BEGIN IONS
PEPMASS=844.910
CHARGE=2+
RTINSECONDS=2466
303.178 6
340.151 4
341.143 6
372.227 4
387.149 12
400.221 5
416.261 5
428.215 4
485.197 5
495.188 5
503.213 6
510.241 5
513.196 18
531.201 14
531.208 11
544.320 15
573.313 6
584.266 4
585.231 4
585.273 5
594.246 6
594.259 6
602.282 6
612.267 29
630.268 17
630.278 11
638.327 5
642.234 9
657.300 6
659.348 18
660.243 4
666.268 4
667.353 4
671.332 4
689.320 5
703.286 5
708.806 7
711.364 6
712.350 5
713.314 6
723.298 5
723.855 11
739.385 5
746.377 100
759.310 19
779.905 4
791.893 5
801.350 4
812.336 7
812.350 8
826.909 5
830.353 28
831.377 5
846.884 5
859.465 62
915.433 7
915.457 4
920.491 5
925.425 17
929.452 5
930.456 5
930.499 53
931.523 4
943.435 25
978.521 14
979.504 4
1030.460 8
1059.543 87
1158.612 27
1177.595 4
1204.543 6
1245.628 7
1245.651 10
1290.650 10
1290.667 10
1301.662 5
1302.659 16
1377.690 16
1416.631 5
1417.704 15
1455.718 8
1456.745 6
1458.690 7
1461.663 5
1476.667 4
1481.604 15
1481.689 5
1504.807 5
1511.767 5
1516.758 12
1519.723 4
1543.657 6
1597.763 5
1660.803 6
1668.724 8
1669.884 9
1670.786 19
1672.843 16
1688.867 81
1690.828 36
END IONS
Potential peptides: {"GDVDGSVEALSDQLQR": "99%"}
PTMs: none
Formula: C68H113N21O29
Explained intensity: 51%
Protein match: Translation initiation factor IF-2 (infB, A0A3M7TCL1)
Protein positions: 793-808
Protein's organism: Chryseobacterium nematophagum
Measured neutral mass: 1687.805 Da
Residues the ladder does not order: G1-D2, Q15-R16
Matched peaks: 746.38 y6, 1059.54 y9, 859.47 y7, 930.50 y8, 612.27 b7-H2O, 830.35 b9, 1158.61 y10, 943.44 b10, 759.31 b8, 659.35 y5, 513.20 b6-H2O, 925.43 b10-H2O, 630.27 b7, 1302.66 y12, 1417.70 y13, 544.32 y4, 387.15 b4, 1516.76 y14, 531.21 b6, 1245.65 y11, 1030.46 b11, 812.34 b9-H2O, 503.21 a6, 303.18 y2, 416.26 y3

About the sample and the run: Sample source (organism): Chryseobacterium nematophagum. The sample: material: culture supernatant (secreted proteins); genotype: wild type; time: overnight culture; extract: TCA precipitation. Proteolysis was carried out with trypsin. Instrument of acquisition: timsTOF HT.